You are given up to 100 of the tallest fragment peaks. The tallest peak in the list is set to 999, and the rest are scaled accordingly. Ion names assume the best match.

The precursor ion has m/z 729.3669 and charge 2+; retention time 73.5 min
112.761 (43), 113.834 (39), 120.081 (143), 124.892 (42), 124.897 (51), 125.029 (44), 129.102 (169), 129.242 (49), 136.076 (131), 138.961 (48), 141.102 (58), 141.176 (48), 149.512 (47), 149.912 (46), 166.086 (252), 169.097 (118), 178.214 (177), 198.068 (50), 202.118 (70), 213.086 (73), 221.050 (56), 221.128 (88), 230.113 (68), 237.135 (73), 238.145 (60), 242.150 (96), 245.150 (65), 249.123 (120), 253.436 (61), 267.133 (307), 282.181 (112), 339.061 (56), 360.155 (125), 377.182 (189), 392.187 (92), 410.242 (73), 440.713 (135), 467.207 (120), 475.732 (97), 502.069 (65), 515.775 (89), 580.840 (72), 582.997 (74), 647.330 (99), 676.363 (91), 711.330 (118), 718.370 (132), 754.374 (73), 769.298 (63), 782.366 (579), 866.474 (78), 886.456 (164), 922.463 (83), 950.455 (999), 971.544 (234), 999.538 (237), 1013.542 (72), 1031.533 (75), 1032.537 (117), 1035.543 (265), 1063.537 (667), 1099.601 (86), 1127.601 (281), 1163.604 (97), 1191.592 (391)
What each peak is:
y1	166.086
y2	267.133
y6	676.363
b3	467.207
b5	711.330
b6	782.366
b8	950.455
b8 2+	475.732
b9	1063.537
b10	1191.592
y2-H2O	249.123
y3-H2O	377.182
b5-CH4SO	647.330
b6-CH4SO	718.370
b8-CH4SO	886.456
b9-CH4SO	999.538
b10-CH4SO	1127.601
a6	754.374
a8	922.463
a9	1035.543
a10	1163.604
internal AP-CO	141.102
internal AP	169.097
internal QT-CO	202.118
internal QT	230.113
internal IQ	242.150
internal PAI	282.181
internal PAIQ	410.242
imm. F	120.081
imm. Y	136.076
Match: RYM(ox)PFAPAIQTF (confident)
Monoisotopic mass: 1456.7173 Da; Precursor mass error: +1.3 ppm; Matched intensity: 69%; Species: Homo sapiens; Measured neutral mass: 1456.719 Da; Residues the ladder does not order: R1-M3, P4-F5, P7-A8

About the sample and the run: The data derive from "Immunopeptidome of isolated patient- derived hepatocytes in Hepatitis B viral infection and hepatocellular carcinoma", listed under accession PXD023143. Derived from Homo sapiens. Conditions of this sample: extract: HLA-I bound peptides (immunoprecipitation). The peptides were analyzed without enzymatic digestion. The spectra come from Orbitrap Fusion Lumos, and fragmentation was by HCD.